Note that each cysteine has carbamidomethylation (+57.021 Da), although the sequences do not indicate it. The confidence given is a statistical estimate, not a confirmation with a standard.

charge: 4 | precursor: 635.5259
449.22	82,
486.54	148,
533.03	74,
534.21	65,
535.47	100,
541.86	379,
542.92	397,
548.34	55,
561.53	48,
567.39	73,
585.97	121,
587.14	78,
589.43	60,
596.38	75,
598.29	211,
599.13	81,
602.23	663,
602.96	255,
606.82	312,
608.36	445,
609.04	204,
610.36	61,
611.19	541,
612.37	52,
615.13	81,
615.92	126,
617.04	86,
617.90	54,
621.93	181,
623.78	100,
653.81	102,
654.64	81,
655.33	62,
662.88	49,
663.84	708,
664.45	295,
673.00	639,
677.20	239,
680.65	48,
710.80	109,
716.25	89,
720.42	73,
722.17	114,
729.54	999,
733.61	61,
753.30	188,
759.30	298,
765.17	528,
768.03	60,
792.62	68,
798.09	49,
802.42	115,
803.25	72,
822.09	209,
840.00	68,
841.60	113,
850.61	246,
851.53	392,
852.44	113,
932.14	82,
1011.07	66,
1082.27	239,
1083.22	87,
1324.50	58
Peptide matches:
  FVEDGEYGNALEMGKNS[Phospho]NQAGTK | medium, 70%
  FVEDGEYGNALEMGKNSNQAGT[Phospho]K | very low, 25%
The fragments leave the site open.
Protein match: Sugar transport protein 1 (STP1, P23586) | Location: 498-520 | Taxon: Arabidopsis thaliana | Observed mass: 2538.074 Da
Assigned peaks (best match): 449.22 is y12^3 or b8^2; 541.86 is b10^2; 542.92 is y10^2; 567.39 is y16^3; 598.29 is b11^2; 608.36 is y11^2; 611.19 is precursor-98^4; 621.93 is y17^3; 623.78 is y12-98^2; 653.81 is b12-18^2; 662.88 is b12^2; 673.00 is y12^2; 677.20 is b6; 680.65 is y13-98^2; 722.17 is y20^3; 729.54 is y13^2; 765.17 is y14^2 or y21^3; 798.09 is y22^3; 822.09 is y15^2; 841.60 is y16-18^2; 850.61 is y16^2; 932.14 is y17^2; 1324.50 is b12

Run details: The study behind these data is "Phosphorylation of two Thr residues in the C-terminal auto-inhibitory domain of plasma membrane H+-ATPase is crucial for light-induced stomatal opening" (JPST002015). The sample under study is from Arabidopsis thaliana. Recorded for this sample: material: guard cell protoplasts; extract: phosphopeptides (HAMMOC enrichment). Protease for the digest: trypsin. Instrument of acquisition: LTQ Orbitrap. Fragment tolerance: 0.5 m/z.